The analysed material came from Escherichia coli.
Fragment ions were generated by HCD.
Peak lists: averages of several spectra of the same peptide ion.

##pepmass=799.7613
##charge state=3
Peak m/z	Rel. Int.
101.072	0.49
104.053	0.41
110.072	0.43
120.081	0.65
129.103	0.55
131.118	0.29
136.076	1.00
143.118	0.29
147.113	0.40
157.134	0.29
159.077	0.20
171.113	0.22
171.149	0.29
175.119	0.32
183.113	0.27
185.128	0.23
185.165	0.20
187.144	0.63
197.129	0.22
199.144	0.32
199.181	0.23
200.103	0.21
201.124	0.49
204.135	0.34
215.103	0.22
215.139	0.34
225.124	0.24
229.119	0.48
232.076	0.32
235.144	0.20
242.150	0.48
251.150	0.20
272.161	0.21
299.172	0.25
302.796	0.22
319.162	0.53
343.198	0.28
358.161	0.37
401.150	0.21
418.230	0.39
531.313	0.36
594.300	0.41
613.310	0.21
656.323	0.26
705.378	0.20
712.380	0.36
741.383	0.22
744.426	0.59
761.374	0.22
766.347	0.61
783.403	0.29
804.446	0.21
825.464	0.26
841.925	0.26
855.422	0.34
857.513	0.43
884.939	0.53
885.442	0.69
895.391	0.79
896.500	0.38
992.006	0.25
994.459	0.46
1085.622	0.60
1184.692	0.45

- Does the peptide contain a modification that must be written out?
  No modification to report.

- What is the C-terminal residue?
  K (lysine).

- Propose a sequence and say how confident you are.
  LDELNAAQMQVVDLINVLVDGK
Probability correct: 99%
Lower-ranked matches: none

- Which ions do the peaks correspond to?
  101.072 (imm. Q), 104.053 (imm. M), 129.103 (y1-H2O), 147.113 (y1), 201.124 (a2), 204.135 (y2), 229.119 (b2), 299.172 (int LNA), 319.162 (y3), 358.161 (b3), 418.230 (y4), 531.313 (y5), 656.323 (b6), 744.426 (y7), 855.422 (b8), 857.513 (y8), 1085.622 (y10), 1184.692 (y11)

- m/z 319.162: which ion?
  Ion: y3. m/z: 319.162. Corresponds to the last 3 residues (DGK), charge 1+.